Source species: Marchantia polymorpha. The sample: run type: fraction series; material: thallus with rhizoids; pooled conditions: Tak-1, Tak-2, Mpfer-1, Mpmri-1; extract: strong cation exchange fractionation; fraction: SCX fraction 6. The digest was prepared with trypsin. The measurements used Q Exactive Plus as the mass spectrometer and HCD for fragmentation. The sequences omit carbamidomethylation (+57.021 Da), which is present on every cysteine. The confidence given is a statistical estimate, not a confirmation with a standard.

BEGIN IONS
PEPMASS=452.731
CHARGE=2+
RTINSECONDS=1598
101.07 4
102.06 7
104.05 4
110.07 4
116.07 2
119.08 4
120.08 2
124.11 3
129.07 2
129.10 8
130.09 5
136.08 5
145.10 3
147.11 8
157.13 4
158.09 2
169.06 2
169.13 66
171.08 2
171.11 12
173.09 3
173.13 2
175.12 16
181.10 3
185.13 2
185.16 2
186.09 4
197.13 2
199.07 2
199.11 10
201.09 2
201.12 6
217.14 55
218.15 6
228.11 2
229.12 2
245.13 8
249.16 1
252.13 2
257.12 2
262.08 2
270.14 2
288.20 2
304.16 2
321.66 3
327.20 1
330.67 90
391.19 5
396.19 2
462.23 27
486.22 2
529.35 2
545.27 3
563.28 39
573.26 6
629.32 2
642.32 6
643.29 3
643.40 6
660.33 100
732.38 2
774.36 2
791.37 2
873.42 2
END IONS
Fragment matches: y1 +R at 175.12, y2 +E at 304.16, y3 +S at 391.19, y4 +A at 462.23, y5 +T at 563.28, y6 +P at 660.33, y6²⁺ at 330.67, y7 +M at 791.37, y7²⁺ at 396.19, b2 +LM at 245.13, y1-NH3 at 158.09, y5-H2O at 545.27, y6-H2O at 642.32, y6-H2O²⁺ at 321.66, a2 at 217.14, TA-CO internal at 145.10, PT-CO internal at 171.11, TA internal at 173.09, PT-H2O internal at 181.10, PT internal at 199.11, PTA-H2O internal at 252.13, PTA internal at 270.14, PTASE internal at 486.22, immonium E at 102.06, immonium M at 104.05
Putative IDs:
1. LMPTASER [99%]
Theoretical neutral mass: 903.4484 Da | Share of listed intensity explained: 69% | Bonds covered: 7 of 7 | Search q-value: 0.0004 | Protein's organism: Marchantia polymorpha | Precursor neutral mass: 903.447 Da